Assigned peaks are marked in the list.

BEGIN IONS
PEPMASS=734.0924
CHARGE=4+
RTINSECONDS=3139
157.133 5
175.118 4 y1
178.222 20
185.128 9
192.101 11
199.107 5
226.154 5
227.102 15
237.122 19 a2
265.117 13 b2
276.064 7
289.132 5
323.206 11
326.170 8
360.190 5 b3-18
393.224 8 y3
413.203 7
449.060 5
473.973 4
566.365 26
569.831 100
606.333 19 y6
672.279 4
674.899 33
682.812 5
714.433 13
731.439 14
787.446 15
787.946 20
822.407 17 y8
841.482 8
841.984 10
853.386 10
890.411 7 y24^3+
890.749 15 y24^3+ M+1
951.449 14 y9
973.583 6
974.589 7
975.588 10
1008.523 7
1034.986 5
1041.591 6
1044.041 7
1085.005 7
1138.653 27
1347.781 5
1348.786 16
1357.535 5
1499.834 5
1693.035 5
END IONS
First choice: YTLAADMTHEIC[Carbamidomethyl]KAYDVESEGGVAFR, low, 60%
Observed mass: 2932.340 Da

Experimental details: The protease here was trypsin. Instrument = Orbitrap Fusion Lumos; fragmentation = HCD.